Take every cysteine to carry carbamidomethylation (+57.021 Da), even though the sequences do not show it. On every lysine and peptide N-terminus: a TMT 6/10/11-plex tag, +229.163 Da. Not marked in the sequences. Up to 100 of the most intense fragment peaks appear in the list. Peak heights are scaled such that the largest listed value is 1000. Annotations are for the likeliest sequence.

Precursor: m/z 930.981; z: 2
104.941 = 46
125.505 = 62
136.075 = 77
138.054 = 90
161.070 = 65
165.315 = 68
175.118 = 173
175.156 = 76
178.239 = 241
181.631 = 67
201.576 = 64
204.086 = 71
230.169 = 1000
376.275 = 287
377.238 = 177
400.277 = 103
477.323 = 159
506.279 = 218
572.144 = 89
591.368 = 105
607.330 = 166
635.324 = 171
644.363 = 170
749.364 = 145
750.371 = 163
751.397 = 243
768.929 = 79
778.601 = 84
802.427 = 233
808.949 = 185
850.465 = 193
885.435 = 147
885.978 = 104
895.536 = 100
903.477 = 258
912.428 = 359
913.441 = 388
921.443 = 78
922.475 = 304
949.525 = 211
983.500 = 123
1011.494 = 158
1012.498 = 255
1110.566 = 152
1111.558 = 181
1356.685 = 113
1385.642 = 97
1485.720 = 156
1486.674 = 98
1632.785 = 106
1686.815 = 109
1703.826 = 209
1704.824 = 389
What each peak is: 376.28 -> y1 +K, 477.32 -> y2 +T, 591.37 -> y3 +N, 751.40 -> y4 +C, 850.47 -> y5 +V, 949.53 -> y6 +V, 377.24 -> b1 +F, 506.28 -> b2 +E, 635.32 -> b3 +E, 749.36 -> b5 +GG, 912.43 -> b6 +Y, 1011.49 -> b7 +V, 1110.57 -> b8 +V, 607.33 -> a3, 983.50 -> a7, 922.48 -> precursor-NH3^2, 136.08 -> immonium Y, 230.17 -> intact tag
First choice: FEEGGYVVCNTK [0.99]
PTMs: only the fixed ones | Formula: C77[13C]8H131N17[15N]2O25S | Intensity explained: 46% | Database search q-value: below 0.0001 | Order not shown by the fragments: none

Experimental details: The sample was obtained from Felis catus. Conditions of this sample: material: kidney cortex. Digestion: trypsin. For these measurements the instrument was Orbitrap Fusion Lumos.